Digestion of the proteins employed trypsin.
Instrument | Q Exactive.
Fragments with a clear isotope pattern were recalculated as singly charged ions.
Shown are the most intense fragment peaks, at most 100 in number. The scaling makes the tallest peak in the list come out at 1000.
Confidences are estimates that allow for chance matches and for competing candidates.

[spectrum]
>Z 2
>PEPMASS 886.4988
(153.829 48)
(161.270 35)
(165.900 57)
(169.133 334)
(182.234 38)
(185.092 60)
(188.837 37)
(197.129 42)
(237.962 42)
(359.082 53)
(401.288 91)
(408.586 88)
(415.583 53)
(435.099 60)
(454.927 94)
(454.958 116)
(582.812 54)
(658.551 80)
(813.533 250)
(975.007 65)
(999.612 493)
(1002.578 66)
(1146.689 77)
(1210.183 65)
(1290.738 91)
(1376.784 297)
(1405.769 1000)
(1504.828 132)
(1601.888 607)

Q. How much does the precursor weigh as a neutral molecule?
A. Taking the proton mass 1.00728 off the m/z and then multiplying by 2 gives 1770.983 Da.

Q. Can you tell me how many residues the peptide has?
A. It contains 15 residues.

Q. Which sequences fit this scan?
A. VAPVDSGFWWIILLR (99%)

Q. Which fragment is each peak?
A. {"169.133": "internal PV-CO", "197.129": "internal PV", "401.288": "y_3", "813.533": "y_6", "999.612": "y_7", "1146.689": "y_8", "1290.738": "y_10", "1405.769": "y_11", "1504.828": "y_12", "1601.888": "y_13"}

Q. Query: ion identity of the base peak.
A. mz=1405.769; ion=y_11; description=the last 11 residues (DSGFWWIILLR), charge 1+

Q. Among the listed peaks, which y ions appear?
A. y3, y6, y7, y8, y10, y11, y12 and y13.

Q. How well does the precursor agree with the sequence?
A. The theoretical m/z is 886.4983, which gives an error of +0.5 ppm.